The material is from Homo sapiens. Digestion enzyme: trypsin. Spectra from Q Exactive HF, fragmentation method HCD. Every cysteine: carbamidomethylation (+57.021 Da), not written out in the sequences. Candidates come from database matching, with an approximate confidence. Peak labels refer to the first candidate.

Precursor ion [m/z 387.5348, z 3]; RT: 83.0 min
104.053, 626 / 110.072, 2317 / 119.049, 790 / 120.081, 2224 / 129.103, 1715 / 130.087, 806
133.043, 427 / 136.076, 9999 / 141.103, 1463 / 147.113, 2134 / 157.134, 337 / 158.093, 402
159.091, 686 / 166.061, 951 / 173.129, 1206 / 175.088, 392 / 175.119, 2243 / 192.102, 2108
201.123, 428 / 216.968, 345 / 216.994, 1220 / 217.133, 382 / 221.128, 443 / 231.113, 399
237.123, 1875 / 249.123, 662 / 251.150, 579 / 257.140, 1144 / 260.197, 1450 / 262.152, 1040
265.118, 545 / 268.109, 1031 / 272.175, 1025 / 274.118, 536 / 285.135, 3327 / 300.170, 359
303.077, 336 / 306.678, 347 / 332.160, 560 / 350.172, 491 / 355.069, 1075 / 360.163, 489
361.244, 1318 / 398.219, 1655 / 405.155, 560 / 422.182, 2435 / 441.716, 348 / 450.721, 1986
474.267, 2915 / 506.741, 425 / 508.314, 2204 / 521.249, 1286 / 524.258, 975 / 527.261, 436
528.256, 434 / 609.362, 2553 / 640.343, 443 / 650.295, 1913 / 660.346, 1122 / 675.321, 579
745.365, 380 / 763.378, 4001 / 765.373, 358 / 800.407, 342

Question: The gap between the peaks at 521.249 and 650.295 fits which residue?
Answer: Observed 129.046, residue mass 129.043, matched to glutamate (E).

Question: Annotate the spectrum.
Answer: 110.072 (immonium H) | 120.081 (immonium F) | 133.043 (immonium C(cam)) | 158.093 (y1-NH3) | 175.119 (y1) | 262.152 (y2) | 398.219 (b3) | 405.155 (y3-NH3) | 422.182 (y3) | 441.716 (y7-H2O++) | 450.721 (y7++) | 521.249 (y4) | 524.258 (y8++) | 527.261 (int. FHLE) | 640.343 (b5) | 650.295 (y5) | 745.365 (y6-H2O) | 763.378 (y6)

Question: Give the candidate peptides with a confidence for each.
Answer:
- IFHLEVCSR | 99%

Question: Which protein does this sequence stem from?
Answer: Signal transducing adapter molecule 1 (STAM, Q92783), residues 79 to 87; number of other genes with the same peptide: 1.

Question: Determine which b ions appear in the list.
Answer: b3 and b5.